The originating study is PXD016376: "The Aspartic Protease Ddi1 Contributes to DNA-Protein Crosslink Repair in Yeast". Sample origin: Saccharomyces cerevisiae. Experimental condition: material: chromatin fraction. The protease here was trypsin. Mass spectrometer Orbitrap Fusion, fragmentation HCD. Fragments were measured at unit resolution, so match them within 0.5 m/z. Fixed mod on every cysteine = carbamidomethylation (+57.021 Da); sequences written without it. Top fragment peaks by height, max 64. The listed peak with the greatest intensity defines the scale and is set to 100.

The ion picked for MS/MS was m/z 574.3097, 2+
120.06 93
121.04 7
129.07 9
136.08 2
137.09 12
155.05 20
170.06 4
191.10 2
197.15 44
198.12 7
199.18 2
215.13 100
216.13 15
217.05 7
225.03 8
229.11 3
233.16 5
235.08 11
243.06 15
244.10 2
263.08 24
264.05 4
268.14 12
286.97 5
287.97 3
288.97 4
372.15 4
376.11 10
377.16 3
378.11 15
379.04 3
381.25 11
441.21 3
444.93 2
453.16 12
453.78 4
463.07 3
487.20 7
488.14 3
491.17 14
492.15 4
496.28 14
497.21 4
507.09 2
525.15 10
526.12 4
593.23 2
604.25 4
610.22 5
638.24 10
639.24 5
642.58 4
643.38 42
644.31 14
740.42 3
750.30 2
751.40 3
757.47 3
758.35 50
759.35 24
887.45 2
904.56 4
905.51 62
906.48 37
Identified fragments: 155.05 is y1 +K[Label:13C(6)15N(2)], 268.14 is y2 +I, 381.25 is y3 +L, 496.28 is y4 +D, 643.38 is y5 +F, 758.35 is y6 +D, 905.51 is y7 +F, 453.16 is y7^2, 243.06 is b2 +EI, 137.09 is y1-H2O, 740.42 is y6-H2O, 887.45 is y7-H2O, 225.03 is b2-H2O, 372.15 is b3-H2O, 487.20 is b4-H2O, 215.13 is a2, 120.06 is imm. F, 488.14 is b4-H2O iso1, 497.21 is y4 iso1, 644.31 is y5 iso1, 759.35 is y6 iso1, 906.48 is y7 iso1
Sequence: EIFDFDLIK[Label:13C(6)15N(2)] (almost certain, 99%)
Calculated mass: 1146.6052 Da
Error: -0.3 ppm
Explained intensity: 66%
Bond coverage: 7 of 8